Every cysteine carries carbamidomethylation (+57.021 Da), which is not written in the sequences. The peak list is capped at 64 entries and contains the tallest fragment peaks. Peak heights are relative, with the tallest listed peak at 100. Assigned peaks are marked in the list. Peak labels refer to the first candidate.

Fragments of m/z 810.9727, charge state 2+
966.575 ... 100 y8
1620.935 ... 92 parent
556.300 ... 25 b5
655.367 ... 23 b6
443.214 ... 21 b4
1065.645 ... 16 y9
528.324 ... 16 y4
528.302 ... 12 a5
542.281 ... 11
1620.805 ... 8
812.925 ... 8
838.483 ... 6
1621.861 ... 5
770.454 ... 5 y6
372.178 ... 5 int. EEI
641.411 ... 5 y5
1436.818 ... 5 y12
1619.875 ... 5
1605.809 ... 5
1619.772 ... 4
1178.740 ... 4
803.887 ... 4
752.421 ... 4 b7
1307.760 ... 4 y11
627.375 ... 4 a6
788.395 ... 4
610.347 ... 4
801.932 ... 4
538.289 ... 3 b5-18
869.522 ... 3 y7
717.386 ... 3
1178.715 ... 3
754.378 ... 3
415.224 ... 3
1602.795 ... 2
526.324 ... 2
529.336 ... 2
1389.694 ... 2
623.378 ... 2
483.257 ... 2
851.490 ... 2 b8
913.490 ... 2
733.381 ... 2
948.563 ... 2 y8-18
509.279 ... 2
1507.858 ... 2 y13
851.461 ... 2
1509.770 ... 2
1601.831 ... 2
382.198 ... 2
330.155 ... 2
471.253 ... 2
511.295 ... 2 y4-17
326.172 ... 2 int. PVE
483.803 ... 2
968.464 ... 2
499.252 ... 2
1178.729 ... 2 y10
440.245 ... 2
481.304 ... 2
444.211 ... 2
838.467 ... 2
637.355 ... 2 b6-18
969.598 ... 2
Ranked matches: {"LAEEIVPVEIPQRK": "99%"}
PTMs: none; Chemical formula: C73H125N19O22; Precursor mass error: +3.8 ppm; Backbone bonds with an ion: 10 of 13; From protein: Beta-ketoadipyl-CoA thiolase (pcaF, A0A3M7LEH3); Residues: 201-214; Taxon: Chryseobacterium nematophagum; Precursor neutral mass: 1619.931 Da; Residues whose order the peaks leave open: P11-K14

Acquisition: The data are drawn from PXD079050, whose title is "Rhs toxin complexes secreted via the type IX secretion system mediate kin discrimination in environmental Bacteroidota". Species sampled: Chryseobacterium nematophagum. Proteins were proteolysed with trypsin. The mass spectrometer was timsTOF HT.